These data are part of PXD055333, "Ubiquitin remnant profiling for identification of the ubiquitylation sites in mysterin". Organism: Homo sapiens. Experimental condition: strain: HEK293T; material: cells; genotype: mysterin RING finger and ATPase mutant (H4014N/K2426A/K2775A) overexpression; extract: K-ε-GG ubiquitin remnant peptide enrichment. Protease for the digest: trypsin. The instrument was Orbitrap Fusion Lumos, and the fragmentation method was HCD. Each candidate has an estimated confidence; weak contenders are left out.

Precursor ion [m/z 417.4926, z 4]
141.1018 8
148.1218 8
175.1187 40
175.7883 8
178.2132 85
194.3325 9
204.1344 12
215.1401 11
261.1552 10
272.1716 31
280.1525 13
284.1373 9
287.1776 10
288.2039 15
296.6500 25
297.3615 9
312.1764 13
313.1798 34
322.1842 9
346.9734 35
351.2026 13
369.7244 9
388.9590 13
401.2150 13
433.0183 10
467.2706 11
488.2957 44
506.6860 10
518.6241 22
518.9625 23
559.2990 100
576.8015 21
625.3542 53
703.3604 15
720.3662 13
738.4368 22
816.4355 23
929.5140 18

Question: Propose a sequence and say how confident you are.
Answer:
1) LSRPFQSIIHAK[+114.0429]R - secure, 99%

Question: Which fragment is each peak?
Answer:
175.1187  y1+
313.1798  y4++
322.1842  int(IHA)
369.7244  y5++
488.2957  y3+
518.6241  y12+++
518.9625  y12+++ isotope
625.3542  y4+
738.4368  y5+
816.4355  b7+
929.5140  b8+

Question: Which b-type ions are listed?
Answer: b7 and b8.

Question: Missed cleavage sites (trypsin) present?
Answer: There are none.

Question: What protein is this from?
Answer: Mitogen-activated protein kinase 14 (MAPK14, Q16539), residues 55 to 67.

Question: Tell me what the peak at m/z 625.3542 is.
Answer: The peak at m/z 625.3542 is y4+: the last 4 residues (HAKR), charge 1+.